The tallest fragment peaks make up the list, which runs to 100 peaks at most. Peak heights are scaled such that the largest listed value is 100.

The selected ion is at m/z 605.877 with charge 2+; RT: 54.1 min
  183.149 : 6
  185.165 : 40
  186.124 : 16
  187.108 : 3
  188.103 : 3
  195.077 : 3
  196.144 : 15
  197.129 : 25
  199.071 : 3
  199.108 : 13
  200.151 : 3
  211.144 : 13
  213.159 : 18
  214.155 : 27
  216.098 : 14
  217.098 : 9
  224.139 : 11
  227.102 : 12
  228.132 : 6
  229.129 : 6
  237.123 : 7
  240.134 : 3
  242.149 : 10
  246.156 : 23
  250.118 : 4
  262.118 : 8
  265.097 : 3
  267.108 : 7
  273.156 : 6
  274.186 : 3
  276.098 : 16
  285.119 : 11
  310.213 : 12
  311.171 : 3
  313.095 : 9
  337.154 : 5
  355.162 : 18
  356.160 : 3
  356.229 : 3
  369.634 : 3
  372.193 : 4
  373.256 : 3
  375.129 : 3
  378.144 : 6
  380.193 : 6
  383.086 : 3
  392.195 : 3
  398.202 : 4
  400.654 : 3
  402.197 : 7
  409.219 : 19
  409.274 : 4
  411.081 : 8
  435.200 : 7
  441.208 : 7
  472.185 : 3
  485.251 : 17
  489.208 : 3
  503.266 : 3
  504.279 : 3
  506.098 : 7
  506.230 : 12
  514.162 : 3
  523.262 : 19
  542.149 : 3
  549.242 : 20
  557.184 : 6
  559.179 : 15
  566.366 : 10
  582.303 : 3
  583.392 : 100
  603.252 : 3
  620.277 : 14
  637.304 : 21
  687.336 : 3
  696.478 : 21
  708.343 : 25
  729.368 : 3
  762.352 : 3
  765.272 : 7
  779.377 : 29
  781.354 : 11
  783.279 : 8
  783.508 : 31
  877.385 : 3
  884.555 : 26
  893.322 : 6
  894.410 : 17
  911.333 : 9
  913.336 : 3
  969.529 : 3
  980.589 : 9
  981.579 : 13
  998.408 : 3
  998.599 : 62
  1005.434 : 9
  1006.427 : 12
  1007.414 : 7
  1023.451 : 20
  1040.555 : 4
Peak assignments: 274.186 -> y2, 373.256 -> y3, 583.392 -> y5, 696.478 -> y6, 783.508 -> y7, 884.555 -> y8, 998.599 -> y9, 213.159 -> b2, 356.229 -> y3-NH3, 566.366 -> y5-NH3, 980.589 -> y9-H2O, 981.579 -> y9-NH3, 185.165 -> a2, 310.213 -> internal-PIV
Ranking: {"VLNTSIPIVVR": "confident, 99%"}
PTMs: none | Chemical formula: C55H99N15O15 | Bond coverage: 7 of 10 | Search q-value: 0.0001 | Source protein: Succinate--CoA ligase [ADP-forming] subunit beta, mitochondrial (LMXM_36_2950, E9AT73) | Neutral mass: 1209.739 Da

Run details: Sample species: Leishmania mexicana MHOM/GT/2001/U1103. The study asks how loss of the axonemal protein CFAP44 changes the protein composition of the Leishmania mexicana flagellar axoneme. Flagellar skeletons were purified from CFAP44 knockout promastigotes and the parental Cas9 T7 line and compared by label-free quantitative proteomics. Conditions of this sample: strain: MHOM/GT/2001/U1103 Cas9 T7; material: flagellar skeletons (axonemes) of promastigotes; genotype: parental (Cas9 T7); extract: detergent- and salt-insoluble flagellar skeleton fraction. Enzyme used for proteolysis: trypsin. Which instrument and fragmentation? Q Exactive and HCD.